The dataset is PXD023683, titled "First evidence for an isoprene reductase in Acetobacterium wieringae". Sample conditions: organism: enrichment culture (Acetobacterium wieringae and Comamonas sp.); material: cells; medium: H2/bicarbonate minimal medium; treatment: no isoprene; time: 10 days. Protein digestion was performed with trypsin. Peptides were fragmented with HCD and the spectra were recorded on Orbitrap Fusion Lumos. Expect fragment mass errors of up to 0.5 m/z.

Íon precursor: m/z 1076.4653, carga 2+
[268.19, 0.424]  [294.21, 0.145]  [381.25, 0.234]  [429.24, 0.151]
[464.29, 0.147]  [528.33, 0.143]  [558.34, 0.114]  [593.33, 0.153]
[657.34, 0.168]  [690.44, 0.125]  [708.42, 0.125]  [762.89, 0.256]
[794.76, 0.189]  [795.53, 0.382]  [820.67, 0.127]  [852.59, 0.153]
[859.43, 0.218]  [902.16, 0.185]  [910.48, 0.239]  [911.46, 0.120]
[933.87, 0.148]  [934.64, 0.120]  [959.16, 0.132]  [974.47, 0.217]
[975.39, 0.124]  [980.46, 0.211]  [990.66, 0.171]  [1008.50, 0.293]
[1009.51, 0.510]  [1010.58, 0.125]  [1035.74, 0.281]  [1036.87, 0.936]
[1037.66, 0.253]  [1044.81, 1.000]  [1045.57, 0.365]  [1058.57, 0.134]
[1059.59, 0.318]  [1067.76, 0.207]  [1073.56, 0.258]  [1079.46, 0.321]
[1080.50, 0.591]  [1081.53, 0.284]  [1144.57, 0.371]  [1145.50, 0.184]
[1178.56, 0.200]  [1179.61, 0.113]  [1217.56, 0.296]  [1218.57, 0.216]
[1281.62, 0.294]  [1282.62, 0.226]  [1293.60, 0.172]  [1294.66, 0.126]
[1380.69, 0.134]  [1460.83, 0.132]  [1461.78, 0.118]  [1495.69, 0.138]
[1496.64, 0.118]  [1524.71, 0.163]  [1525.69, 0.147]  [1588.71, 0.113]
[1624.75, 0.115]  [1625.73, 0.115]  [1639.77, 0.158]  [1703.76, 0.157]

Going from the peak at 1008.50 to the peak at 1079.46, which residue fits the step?
The spacing of 70.96 matches alanine (A), whose residue mass is 71.04.

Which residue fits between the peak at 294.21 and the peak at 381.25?
Here the gap is 87.04, a match for serine (S) with its residue mass of 87.03.

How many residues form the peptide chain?
19 residues long.

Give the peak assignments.
mz,ion
294.21,y(2)
381.25,y(3)
528.33,y(4)
657.34,y(5)
859.43,y(7)
974.47,y(8)
1073.56,y(9)
1144.57,y(10)
1281.62,y(11)
1588.71,y(14)
1703.76,y(15)
852.59,y(15)^2
933.87,y(16)^2
990.66,y(17)^2
708.42,b(7)
1008.50,b(9)
1079.46,b(10)
1178.56,b(11)
1293.60,b(12)
1380.69,b(13)
1495.69,b(14)
1624.75,b(15)
268.19,b(3)-H2O
690.44,b(7)-H2O
593.33,a(6)
1067.76,parent-H2O^2
975.39,y(8) 13C
1145.50,y(10) 13C
1179.61,b(11) 13C
1282.62,y(11) 13C
1294.66,b(12) 13C
1496.64,b(14) 13C
1625.73,b(15) 13C

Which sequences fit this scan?
ATLYDGSYHAVDSDEM[Oxidation]SFK
ID confidence: confident, 99%

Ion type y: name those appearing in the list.
y2, y3, y4, y5, y7, y8, y9, y10, y11, y14, y15, y16 and y17.

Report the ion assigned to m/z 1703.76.
Peak at m/z 1703.76, assigned y(15): the last 15 residues (DGSYHAVDSDEMSFK), charge 1+.

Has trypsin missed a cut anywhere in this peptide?
Missed cleavages: none.

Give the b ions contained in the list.
b7, b9, b10, b11, b12, b13, b14 and b15.